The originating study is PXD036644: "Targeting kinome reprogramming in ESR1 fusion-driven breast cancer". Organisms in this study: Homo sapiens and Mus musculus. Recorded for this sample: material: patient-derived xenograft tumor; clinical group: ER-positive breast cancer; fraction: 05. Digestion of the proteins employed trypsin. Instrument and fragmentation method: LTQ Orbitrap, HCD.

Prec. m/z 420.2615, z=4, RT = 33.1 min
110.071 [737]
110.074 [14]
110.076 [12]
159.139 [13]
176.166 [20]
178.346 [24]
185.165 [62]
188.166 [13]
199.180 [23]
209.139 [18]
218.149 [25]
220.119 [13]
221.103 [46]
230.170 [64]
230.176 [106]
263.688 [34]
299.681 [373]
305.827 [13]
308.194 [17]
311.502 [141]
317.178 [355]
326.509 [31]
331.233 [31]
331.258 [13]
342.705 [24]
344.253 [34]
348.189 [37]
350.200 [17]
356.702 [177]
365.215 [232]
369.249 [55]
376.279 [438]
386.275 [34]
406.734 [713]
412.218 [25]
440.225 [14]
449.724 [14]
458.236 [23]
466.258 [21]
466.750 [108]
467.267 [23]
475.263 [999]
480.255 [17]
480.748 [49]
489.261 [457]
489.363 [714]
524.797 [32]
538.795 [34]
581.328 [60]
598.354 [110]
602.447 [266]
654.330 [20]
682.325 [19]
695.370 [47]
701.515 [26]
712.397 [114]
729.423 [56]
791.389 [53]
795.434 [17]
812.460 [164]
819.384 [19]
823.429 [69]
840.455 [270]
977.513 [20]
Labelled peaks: 376.279 y1, 489.363 y2, 602.447 y3, 701.515 y4, 386.275 b1, 598.354 b3, 299.681 b3++, 712.397 b4, 356.702 b4++, 840.455 b5, 977.513 b6, 489.261 b6++, 326.509 b6+++, 538.795 b7++, 581.328 b3-NH3, 695.370 b4-NH3, 348.189 b4-NH3++, 823.429 b5-NH3, 412.218 b5-NH3++, 480.255 b6-H2O++, 480.748 b6-NH3++, 812.460 a5, 110.071 imm(H), 230.170 whole tag
Ranked matches:
#1 (+229.16)-RPDNQHVILK(+229.16) 90%
Share of listed intensity explained: 55%
Bond coverage: 8 of 9
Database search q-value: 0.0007
From protein: Mucin-2 (MUC2, Q02817)
Location: 5109-5118
Protein's organism: Homo sapiens